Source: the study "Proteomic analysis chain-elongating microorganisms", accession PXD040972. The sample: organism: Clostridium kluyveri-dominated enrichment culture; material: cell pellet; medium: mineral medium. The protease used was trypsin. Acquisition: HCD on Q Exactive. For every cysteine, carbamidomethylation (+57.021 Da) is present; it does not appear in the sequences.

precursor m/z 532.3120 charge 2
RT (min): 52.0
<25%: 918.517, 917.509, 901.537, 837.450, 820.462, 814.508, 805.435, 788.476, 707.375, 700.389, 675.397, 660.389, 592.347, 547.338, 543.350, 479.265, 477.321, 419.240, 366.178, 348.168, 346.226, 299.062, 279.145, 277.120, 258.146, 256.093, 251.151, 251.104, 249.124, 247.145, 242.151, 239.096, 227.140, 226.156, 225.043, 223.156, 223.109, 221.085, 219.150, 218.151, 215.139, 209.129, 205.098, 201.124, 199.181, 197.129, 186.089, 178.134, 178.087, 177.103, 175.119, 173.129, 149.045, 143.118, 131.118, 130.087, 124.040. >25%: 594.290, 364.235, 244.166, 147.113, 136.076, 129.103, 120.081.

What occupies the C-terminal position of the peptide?
The residue is lysine (K).

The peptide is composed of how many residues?
It contains 9 residues.

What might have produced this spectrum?
* IIHIDIDPK [0.99]

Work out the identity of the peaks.
y(2) 244.166 | y(1)-H2O 129.103 | b(3) 364.235 | y(1) 147.113 | y(2)-H2O 226.156 | y(1)-NH3 130.087 | a(2) 199.181 | int HID 366.178 | b(5) 592.347 | b(7) 820.462 | b(3)-H2O 346.226 | y(7) 837.450 | int IHID 479.265 | y(6) 700.389 | b(8) M+1 918.517 | y(2)-NH3 227.140 | b(8) 917.509 | b(4) 477.321

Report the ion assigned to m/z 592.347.
The identity of the m/z 592.347 peak is b(5): the first 5 residues (IIHID), charge 1+.

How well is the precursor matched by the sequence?
m/z calculated: 532.3109. Resulting error: +2.0 ppm.